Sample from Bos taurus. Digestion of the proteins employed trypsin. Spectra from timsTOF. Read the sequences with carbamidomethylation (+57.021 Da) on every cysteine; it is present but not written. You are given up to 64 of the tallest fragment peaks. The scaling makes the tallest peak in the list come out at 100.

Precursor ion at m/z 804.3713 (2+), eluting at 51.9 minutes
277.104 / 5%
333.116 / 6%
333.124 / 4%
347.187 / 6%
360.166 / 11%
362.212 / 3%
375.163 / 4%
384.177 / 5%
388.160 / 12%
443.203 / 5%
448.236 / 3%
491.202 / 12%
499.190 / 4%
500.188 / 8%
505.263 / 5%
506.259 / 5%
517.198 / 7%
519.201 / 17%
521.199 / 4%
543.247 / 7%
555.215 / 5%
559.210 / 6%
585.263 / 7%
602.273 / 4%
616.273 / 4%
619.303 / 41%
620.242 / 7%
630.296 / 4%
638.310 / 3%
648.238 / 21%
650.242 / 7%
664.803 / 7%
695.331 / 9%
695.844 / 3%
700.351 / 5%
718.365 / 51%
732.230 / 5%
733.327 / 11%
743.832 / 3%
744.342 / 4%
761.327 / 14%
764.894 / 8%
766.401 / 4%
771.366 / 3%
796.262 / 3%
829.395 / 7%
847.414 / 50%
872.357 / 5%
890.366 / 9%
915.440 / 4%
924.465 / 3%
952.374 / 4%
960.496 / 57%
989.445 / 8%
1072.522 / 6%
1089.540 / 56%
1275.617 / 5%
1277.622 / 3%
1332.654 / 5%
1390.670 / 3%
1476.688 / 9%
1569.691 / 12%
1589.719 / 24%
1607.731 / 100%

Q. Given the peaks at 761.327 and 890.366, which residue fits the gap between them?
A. A residue mass of 129.043, that of glutamate (E), matches the observed gap of 129.039.

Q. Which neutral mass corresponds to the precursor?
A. In daltons, 1606.728, from (m/z − 1.00728) × 2.

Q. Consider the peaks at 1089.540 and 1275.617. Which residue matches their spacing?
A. The residue mass of tryptophan (W) is 186.079, which matches the gap of 186.077.

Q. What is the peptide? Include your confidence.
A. MSGGWELEVNGTEAK - almost certain, 99%

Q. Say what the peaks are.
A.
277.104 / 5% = unassigned
333.116 / 6% = unassigned
333.124 / 4% = b4
347.187 / 6% = y3
360.166 / 11% = unassigned
362.212 / 3% = unassigned
375.163 / 4% = unassigned
384.177 / 5% = unassigned
388.160 / 12% = int SGGW
443.203 / 5% = unassigned
448.236 / 3% = y4
491.202 / 12% = a5
499.190 / 4% = unassigned
500.188 / 8% = unassigned
505.263 / 5% = y5
506.259 / 5% = unassigned
517.198 / 7% = unassigned
519.201 / 17% = b5
521.199 / 4% = unassigned
543.247 / 7% = unassigned
555.215 / 5% = unassigned
559.210 / 6% = unassigned
585.263 / 7% = unassigned
602.273 / 4% = y6-NH3
616.273 / 4% = unassigned
619.303 / 41% = y6
620.242 / 7% = unassigned
630.296 / 4% = unassigned
638.310 / 3% = y11++
648.238 / 21% = b6
650.242 / 7% = unassigned
664.803 / 7% = unassigned
695.331 / 9% = y13++
695.844 / 3% = unassigned
700.351 / 5% = y7-H2O
718.365 / 51% = y7
732.230 / 5% = unassigned
733.327 / 11% = a7
743.832 / 3% = unassigned
744.342 / 4% = unassigned
761.327 / 14% = b7
764.894 / 8% = unassigned
766.401 / 4% = unassigned
771.366 / 3% = unassigned
796.262 / 3% = unassigned
829.395 / 7% = y8-H2O
847.414 / 50% = y8
872.357 / 5% = b8-H2O
890.366 / 9% = b8
915.440 / 4% = unassigned
924.465 / 3% = unassigned
952.374 / 4% = unassigned
960.496 / 57% = y9
989.445 / 8% = b9
1072.522 / 6% = y10-NH3
1089.540 / 56% = y10
1275.617 / 5% = y11
1277.622 / 3% = unassigned
1332.654 / 5% = y12
1390.670 / 3% = unassigned
1476.688 / 9% = y14
1569.691 / 12% = unassigned
1589.719 / 24% = unassigned
1607.731 / 100% = precursor

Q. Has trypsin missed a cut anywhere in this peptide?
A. It has none.

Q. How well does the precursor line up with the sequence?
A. The m/z calculates to 804.3721, so the error is -1.0 ppm.

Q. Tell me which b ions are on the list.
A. b4, b5, b6, b7, b8 and b9.

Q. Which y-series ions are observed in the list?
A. y3, y4, y5, y6, y7, y8, y9, y10, y11, y12, y13 and y14.